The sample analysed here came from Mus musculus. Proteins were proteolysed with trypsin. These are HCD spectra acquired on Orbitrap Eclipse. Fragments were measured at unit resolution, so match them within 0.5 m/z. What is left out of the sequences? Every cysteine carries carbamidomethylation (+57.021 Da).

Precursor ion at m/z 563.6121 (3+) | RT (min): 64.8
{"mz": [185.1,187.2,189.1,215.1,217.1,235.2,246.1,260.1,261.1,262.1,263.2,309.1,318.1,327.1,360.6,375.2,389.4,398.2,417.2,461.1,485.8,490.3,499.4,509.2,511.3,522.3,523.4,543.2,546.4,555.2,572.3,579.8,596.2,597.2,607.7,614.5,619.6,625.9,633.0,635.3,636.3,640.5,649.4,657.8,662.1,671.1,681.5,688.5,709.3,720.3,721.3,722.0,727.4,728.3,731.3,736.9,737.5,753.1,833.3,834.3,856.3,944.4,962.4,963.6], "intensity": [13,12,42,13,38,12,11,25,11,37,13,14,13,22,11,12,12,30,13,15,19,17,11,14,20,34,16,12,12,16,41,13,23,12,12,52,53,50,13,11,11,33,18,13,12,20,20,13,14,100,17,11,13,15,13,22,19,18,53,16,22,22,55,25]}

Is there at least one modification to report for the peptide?
Modifications to report: none.

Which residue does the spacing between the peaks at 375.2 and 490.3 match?
The step is 115.1; aspartate (D) has residue mass 115.0 and matches it.

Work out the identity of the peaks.
mz,ion
189.1,a2
217.1,b2
260.1,y2
360.6,y6(2+)
375.2,y3
417.2,y7(2+)
490.3,y4
543.2,b5
657.8,b12(2+)
688.5,y12(2+)
709.3,b7-18
720.3,y6
721.3,y6 isotope
727.4,b7
736.9,y13(2+)
833.3,y7
834.3,y7 isotope
856.3,b8
962.4,y8
963.6,y8 isotope

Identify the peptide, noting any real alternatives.
1. SEPTQALELTEDDIK 99%

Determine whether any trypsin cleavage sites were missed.
Zero.

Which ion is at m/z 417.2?
At m/z 417.2: y7(2+), corresponding to the last 7 residues (LTEDDIK), charge 2+.

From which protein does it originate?
Thioredoxin-like protein 1 (Txnl1, Q8CDN6), residues 212 to 226.

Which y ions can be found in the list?
y2, y3, y4, y6, y7, y8, y12 and y13.